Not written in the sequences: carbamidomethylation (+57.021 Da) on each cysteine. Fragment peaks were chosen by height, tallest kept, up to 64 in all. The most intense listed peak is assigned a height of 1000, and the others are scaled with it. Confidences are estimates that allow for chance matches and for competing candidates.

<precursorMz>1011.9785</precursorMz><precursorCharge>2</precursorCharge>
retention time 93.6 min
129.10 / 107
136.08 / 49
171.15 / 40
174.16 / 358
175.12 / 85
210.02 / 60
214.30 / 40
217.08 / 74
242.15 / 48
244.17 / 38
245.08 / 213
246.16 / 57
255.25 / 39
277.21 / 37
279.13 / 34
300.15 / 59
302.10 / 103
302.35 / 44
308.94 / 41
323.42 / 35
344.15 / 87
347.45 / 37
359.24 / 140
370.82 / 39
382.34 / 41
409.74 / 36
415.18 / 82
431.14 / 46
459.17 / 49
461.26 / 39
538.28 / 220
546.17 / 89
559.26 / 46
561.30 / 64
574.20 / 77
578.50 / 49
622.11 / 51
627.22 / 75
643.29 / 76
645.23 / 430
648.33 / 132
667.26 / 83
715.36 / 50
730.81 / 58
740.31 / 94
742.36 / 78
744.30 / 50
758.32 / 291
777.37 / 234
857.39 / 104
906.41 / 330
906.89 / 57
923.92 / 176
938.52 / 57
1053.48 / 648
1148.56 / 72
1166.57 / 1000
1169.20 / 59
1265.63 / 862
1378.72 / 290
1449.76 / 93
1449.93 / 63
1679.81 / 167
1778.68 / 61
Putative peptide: DEVDDAIVLFEESSDLAR (prob. 99%)
Mods: none; Calculated monoisotopic mass: 2021.9429 Da; Backbone bonds with an ion: 15 of 17; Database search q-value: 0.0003; Organism: Candida albicans; Measured neutral mass: 2021.942 Da; Order not fixed by the main ion series: D1-E2, S14-D15
Ions assigned: 175.12 is y_1 +R, 246.16 is y_2 +A, 359.24 is y_3 +L, 561.30 is y_5 +SD, 648.33 is y_6 +S, 777.37 is y_7 +E, 906.41 is y_8 +E, 1053.48 is y_9 +F, 1166.57 is y_10 +L, 1265.63 is y_11 +V, 1378.72 is y_12 +I, 1449.76 is y_13 +A, 1679.81 is y_15 +DD, 245.08 is b_2 +DE, 344.15 is b_3 +V, 459.17 is b_4 +D, 574.20 is b_5 +D, 645.23 is b_6 +A, 758.32 is b_7 +I, 857.39 is b_8 +V, 1148.56 is y_10-H2O, 627.22 is b_6-H2O, 740.31 is b_7-H2O, 217.08 is a_2, 300.15 is DAI internal, 302.10 is DDA internal, 415.18 is DDAI internal

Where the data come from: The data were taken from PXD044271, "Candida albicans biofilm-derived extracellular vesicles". The sample material stems from Candida albicans. Proteomic identification of proteins carried by extracellular vesicles isolated from 48-h biofilms of Candida albicans, used to study the vesicles' roles in caspofungin tolerance, biofilm detachment and proteolytic activity. The deposited run covers vesicles from strain SC5314. Conditions of this sample: strain: SC5314; material: biofilm-derived extracellular vesicles; medium: RPMI 1640 with HEPES; time: 48 h biofilm growth. Digestion was done with trypsin. Mass spectrometer: Q Exactive HF.